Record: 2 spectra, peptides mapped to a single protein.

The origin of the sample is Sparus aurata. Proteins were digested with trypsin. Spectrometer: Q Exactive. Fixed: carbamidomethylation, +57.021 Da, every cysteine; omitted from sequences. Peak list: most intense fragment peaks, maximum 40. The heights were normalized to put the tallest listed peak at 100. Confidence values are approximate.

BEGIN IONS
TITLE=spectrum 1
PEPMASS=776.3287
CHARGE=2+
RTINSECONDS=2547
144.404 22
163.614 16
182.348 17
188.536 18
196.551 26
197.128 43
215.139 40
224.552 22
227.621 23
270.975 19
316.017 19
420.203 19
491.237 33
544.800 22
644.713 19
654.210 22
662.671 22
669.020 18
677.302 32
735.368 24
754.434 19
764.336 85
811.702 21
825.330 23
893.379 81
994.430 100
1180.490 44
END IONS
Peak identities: 420.20 = y3; 491.24 = y4; 677.30 = y6; 764.34 = y7; 893.38 = y8; 994.43 = y9; 1180.49 = y11; 215.14 = a2
Assignment: ELEDATESADAMNR, good, 90%

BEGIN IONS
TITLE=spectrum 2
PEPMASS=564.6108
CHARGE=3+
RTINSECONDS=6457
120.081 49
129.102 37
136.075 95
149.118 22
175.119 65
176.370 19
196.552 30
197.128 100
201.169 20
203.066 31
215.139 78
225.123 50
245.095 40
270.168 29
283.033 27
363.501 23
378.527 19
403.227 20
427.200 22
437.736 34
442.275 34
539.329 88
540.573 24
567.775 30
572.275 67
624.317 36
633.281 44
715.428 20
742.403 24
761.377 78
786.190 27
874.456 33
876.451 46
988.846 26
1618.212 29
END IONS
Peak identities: 175.12 = y1; 403.23 = y3; 633.28 = y5; 761.38 = y6; 874.46 = y7; 437.74 = y7^2+; 567.78 = y9^2+; 624.32 = y10^2+; 225.12 = b2-18; 215.14 = a2
Assignment: ELDSLMEIKDDLDR, firm, 99%

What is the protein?
Myosin-9 (MYH9, A0A671YF00).